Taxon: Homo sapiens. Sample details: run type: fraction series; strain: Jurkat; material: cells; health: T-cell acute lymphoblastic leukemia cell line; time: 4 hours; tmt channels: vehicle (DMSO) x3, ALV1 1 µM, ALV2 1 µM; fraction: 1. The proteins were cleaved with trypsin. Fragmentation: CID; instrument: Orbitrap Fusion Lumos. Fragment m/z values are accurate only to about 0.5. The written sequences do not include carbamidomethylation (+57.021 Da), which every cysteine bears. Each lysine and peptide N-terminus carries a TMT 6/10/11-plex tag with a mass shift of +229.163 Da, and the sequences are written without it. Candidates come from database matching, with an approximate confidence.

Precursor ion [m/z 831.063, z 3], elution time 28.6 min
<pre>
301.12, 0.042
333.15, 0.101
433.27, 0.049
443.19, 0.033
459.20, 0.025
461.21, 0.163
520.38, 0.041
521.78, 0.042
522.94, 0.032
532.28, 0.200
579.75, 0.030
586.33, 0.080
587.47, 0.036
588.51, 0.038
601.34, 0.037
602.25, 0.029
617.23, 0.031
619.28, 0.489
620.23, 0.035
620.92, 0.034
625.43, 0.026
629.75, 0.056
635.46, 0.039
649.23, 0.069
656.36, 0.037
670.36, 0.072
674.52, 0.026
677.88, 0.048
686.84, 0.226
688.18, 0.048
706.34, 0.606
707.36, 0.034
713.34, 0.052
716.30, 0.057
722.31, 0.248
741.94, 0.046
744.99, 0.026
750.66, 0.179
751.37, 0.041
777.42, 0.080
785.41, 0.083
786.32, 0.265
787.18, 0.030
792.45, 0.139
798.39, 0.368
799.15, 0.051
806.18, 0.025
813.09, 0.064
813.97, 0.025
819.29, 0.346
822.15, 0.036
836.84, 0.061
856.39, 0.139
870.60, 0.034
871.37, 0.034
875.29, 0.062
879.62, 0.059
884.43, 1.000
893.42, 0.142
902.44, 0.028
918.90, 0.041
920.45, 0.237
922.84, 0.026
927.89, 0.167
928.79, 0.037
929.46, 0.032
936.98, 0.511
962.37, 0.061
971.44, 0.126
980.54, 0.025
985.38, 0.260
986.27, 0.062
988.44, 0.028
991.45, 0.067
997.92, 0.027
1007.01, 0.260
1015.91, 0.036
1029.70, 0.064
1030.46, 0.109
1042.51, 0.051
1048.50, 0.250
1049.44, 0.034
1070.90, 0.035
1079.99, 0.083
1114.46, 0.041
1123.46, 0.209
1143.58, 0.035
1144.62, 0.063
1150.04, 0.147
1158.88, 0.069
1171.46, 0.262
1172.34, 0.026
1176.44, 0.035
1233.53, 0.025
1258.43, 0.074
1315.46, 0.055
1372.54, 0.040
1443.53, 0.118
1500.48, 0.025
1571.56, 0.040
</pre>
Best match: APEEEAEGESGGAGATLSSAQSAR
Est. probability: 99%
Theoretical neutral mass: 2490.1673 Da | Intensity explained: 75% | Bond coverage: 20 of 23 | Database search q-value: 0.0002 | Species: Homo sapiens | Observed mass: 2490.167 Da
Ion assignments:
- 301.12: b1+
- 333.15: y3+
- 443.19: y4-H2O+
- 461.21: y4+
- 532.28: y5+
- 586.33: b9++
- 601.34: y6-H2O+
- 619.28: y6+
- 620.23: y6+ isotope
- 656.36: b4+
- 686.84: b12++
- 706.34: y7+
- 707.36: y7+ isotope
- 722.31: b13++
- 750.66: b14++
- 777.42: b15-H2O++
- 785.41: b5+
- 786.32: b15++
- 819.29: y8+
- 836.84: b16++
- 856.39: b6+
- 884.43: b17-H2O++
- 893.42: b17++
- 902.44: y9-H2O+
- 920.45: y9+
- 927.89: b18-H2O++
- 936.98: b18++
- 971.44: b19-H2O++
- 980.54: b19++
- 985.38: b7+
- 986.27: b7+ isotope
- 991.45: y10+
- 1007.01: b20-H2O++
- 1015.91: b20++
- 1030.46: y11-H2O+
- 1042.51: b8+
- 1048.50: y11+
- 1049.44: y11+ isotope
- 1079.99: b21++
- 1123.46: b22++
- 1150.04: b23-H2O++
- 1171.46: b9+
- 1172.34: b9+ isotope
- 1233.53: y14+
- 1258.43: b10+
- 1315.46: b11+
- 1372.54: b12+
- 1443.53: b13+